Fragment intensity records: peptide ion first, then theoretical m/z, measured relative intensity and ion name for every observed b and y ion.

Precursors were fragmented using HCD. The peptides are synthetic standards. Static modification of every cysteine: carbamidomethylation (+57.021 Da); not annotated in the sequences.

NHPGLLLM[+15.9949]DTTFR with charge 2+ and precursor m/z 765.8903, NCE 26
175.119 2 y1
252.109 100 b2
519.267 2 b5
524.283 9 y4
632.352 3 b6
639.310 2 y5
640.339 50 y11²⁺
708.869 6 y12²⁺
786.345 2 y6
899.429 7 y7
1012.513 4 y8
1182.619 3 y10
1279.672 73 y11

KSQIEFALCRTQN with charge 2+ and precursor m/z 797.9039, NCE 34
133.061 11 y1
216.134 16 b2
344.193 21 b3
457.277 19 b4
518.268 19 y4
586.320 18 b5
678.299 44 y5
731.877 18 b12²⁺
791.383 56 y6
804.425 16 b7
862.420 66 y7
1009.488 89 y8
1138.531 100 y9
1251.615 46 y10
1379.674 15 y11
1466.706 18 y12

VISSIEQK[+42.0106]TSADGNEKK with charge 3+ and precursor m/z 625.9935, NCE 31
147.113 9 y1
213.160 40 b2
275.208 12 y2
288.161 9 y5²⁺
300.192 4 b3
404.250 3 y3
518.293 1 y4
560.286 7 y10²⁺
575.315 25 y5
624.315 7 y11²⁺
679.844 16 b13²⁺
688.836 19 y12²⁺
690.342 13 y6
736.865 1 b14²⁺
745.378 14 y13²⁺
757.409 1 b7
761.379 13 y7
788.894 16 y14²⁺
832.410 100 y15²⁺
848.411 35 y8
888.952 11 y16²⁺
949.458 48 y9
1119.564 25 y10
1247.623 10 y11
1376.665 9 y12

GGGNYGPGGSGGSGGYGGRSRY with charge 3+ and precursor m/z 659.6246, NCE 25
172.072 3 b3
286.115 8 b4
449.178 11 b5
506.199 5 b6
587.273 6 y12²⁺
630.789 6 y13²⁺
659.300 11 y14²⁺
687.811 7 y15²⁺
736.337 85 y16²⁺
764.848 100 y17²⁺
846.380 17 y18²⁺

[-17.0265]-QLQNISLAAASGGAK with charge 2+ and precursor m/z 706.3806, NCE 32
147.113 8 y1
218.150 2 y2
225.123 13 b2
275.171 2 y3
332.193 10 y4
353.182 44 b3
419.225 17 y5
467.225 39 b4
490.262 18 y6
561.299 22 y7
580.309 33 b5
632.336 41 y8
667.341 5 b6
745.420 20 y9
832.452 100 y10
945.536 11 y11
1059.579 9 y12